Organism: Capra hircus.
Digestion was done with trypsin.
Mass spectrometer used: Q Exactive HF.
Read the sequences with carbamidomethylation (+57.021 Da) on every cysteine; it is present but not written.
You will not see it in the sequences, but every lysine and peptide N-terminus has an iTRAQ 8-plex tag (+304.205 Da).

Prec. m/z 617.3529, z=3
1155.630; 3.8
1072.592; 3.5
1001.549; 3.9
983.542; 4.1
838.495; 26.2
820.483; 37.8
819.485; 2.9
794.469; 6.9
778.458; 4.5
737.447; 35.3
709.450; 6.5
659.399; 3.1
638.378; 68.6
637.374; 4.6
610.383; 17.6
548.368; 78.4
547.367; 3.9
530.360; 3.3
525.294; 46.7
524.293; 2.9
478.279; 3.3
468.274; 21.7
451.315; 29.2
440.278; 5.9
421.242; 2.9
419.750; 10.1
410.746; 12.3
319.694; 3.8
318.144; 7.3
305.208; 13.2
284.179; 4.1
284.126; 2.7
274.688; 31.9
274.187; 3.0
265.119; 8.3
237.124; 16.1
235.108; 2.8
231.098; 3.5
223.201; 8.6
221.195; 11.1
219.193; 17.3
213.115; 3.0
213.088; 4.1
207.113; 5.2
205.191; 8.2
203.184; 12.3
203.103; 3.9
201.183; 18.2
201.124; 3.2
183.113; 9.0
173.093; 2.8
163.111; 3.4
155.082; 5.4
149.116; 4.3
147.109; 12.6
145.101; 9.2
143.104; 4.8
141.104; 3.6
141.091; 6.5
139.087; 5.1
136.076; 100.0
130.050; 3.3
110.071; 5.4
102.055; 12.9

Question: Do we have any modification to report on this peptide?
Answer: No, nothing to report.

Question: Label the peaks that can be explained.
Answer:
451.315 → y1
548.368 → y2
274.688 → y2^2
778.458 → y4
468.274 → b1
525.294 → b2
638.378 → b3
737.447 → b4
838.495 → b5
1001.549 → b6
1072.592 → b7
530.360 → y2-H2O
659.399 → y3-H2O
820.483 → b5-H2O
983.542 → b6-H2O
1155.630 → b8-H2O
440.278 → a1
610.383 → a3
709.450 → a4
155.082 → int(AT-H2O)
173.093 → int(AT)
183.113 → int(VT-H2O)
201.124 → int(VT)
203.103 → int(TE-CO)
207.113 → int(YA-CO)
213.088 → int(TE-H2O)
231.098 → int(TE)
235.108 → int(YA)
237.124 → int(TY-CO)
265.119 → int(TY)
102.055 → immonium E
136.076 → immonium Y
305.208 → whole tag

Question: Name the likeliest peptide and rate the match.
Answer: YGLVTYATEPK (very high)

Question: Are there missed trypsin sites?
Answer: No missed sites.

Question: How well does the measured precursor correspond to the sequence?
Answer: The calculated m/z comes out at 617.3555, for an error of -4.2 ppm.